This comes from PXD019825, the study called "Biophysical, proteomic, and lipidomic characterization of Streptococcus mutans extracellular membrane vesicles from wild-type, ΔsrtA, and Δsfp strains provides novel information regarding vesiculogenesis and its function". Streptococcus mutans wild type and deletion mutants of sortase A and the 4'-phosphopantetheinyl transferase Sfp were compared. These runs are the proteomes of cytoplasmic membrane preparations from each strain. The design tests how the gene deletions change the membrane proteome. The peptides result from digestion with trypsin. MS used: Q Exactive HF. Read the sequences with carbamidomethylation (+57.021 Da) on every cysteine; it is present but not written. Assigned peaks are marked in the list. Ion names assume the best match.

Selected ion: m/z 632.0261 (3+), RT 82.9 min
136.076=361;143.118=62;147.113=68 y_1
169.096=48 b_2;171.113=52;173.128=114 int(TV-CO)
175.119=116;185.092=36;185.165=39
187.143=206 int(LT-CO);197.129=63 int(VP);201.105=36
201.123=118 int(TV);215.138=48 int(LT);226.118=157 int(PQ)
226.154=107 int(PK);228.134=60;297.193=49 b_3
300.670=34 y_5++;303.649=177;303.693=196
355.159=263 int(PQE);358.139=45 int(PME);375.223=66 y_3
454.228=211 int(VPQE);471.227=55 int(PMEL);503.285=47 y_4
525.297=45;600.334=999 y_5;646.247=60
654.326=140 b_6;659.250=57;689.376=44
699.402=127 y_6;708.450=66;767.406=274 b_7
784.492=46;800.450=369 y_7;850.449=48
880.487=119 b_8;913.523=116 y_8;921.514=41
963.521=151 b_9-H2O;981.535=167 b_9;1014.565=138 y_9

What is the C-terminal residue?
K (lysine).

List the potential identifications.
APKPMELLTITVPQEVK (secure)

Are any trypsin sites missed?
None.

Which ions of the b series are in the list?
b2, b3, b6, b7, b8 and b9.

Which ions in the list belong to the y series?
y1, y3, y4, y5, y6, y7, y8 and y9.